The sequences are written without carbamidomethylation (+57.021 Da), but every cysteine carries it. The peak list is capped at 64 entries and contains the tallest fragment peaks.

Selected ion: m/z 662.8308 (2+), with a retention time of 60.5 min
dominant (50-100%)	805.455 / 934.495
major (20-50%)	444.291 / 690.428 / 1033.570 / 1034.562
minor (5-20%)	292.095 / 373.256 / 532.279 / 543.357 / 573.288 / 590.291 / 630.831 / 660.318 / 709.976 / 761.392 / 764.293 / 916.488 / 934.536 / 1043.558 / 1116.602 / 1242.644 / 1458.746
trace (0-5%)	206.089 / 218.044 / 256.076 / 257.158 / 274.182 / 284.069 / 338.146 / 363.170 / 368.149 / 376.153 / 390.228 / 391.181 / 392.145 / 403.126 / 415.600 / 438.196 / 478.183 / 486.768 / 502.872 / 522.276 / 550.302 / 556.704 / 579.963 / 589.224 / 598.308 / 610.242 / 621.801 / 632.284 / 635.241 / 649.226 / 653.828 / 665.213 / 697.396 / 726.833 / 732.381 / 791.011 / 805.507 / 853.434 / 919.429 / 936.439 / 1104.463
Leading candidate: GSM[+15.9949]VEDFVAVVR 99%
Elemental formula: C57H93N15O19S
Calculated monoisotopic mass: 1323.6493 Da
Intensity explained: 65%
Residues whose order the peaks leave open: G1-M3, V11-R12
Fragment ions:
257.16  y2-NH3
274.18  y2
292.10  b3
373.26  y3
376.15  int. M[+15.9949]VE
392.15  int. EDF
444.29  y4
543.36  y5
630.83  precursor-CH4SO 2+
635.24  b6
653.83  precursor-H2O 2+
690.43  y6
764.29  b7-H2O
805.46  y7
916.49  y8-H2O
934.50  y8
1033.57  y9
1116.60  y10-CH4SO

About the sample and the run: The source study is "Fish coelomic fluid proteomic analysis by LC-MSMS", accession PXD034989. The sample was digested using trypsin. Instrument = timsTOF Pro.